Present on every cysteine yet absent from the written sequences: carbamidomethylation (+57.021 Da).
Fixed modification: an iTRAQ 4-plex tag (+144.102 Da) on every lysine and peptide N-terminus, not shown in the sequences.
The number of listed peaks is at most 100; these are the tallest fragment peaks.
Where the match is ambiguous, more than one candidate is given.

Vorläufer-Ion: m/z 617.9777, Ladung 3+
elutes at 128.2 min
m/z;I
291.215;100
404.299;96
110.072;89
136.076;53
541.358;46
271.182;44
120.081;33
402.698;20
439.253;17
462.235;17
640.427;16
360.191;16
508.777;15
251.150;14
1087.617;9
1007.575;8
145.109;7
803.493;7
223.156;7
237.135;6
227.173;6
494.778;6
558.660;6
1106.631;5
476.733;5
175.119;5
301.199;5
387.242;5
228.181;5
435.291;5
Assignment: S(ph)RS(ph)PLGFYVHLK
Confidence: 99%
Modifications: phosphorylation on S1 and phosphorylation on S3; Formula: C74[13C]6H128N20[15N]2O24P2; Cleavages seen: 6 of 11; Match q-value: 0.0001; Precursor neutral mass: 1850.911 Da
Ions assigned: 291.215: y1; 404.299: y2; 110.072: immonium H; 136.076: immonium Y; 541.358: y3; 271.182: y3²⁺; 120.081: immonium F; 402.698: b6-H3PO4²⁺; 640.427: y4; 251.150: HL internal; 1007.575: y7; 145.109: tag ion; 803.493: y5; 223.156: HL-CO internal; 237.135: VH internal

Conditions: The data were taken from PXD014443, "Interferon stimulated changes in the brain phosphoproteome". Organism(s): Mus musculus. Sample details: material: primary astrocytes; extract: singly phosphorylated peptides; fraction: 2. Digestion protease: trypsin. The spectra were recorded on Q Exactive.